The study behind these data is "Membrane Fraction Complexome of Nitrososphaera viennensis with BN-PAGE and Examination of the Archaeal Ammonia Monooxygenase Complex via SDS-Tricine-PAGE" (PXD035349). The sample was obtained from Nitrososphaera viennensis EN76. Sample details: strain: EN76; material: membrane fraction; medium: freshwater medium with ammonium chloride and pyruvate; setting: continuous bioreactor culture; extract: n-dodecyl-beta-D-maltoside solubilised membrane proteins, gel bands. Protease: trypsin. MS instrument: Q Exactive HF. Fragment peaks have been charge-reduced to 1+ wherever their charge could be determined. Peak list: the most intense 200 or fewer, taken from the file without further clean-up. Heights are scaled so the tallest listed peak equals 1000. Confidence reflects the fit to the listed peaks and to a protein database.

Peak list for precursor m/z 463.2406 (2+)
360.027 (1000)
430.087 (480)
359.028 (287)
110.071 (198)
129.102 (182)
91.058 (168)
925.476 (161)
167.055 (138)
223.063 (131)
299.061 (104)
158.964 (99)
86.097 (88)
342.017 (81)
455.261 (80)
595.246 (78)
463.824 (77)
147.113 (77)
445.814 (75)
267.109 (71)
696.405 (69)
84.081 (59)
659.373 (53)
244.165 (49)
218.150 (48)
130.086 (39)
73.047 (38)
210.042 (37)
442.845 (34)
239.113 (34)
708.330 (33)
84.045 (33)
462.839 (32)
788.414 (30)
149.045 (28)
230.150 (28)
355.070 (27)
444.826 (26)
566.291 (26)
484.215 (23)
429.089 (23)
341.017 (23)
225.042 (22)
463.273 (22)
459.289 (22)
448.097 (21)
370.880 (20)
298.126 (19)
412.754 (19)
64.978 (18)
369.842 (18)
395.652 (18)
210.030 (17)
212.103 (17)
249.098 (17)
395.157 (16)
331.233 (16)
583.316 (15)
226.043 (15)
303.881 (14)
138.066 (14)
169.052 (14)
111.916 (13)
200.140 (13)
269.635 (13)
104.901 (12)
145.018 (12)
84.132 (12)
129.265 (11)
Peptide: HEAEQLAK
Certainty: secure, 99%
Not ruled out: -
Formula: C39H64N12O14 | Monoisotopic mass: 924.4665 Da | Intensity explained: 27% | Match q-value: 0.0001 | Protein's organism: Nitrososphaera viennensis | Precursor neutral mass: 924.467 Da | Order not fixed by the main ion series: A3-E4
Labelled peaks: 147.113 is y1 +K; 218.150 is y2 +A; 331.233 is y3 +L; 459.289 is y4 +Q; 230.150 is y4^2; 659.373 is y6 +AE; 788.414 is y7 +E; 267.109 is b2 +HE; 595.246 is b5 +AEQ; 298.126 is b5^2; 708.330 is b6 +L; 129.102 is y1-H2O; 130.086 is y1-NH3; 200.140 is y2-H2O; 249.098 is b2-H2O; 239.113 is a2; 925.476 is prec; 84.045 is imm. E-H2O; 84.081 is imm. K-NH3; 86.097 is imm. L/I; 110.071 is imm. H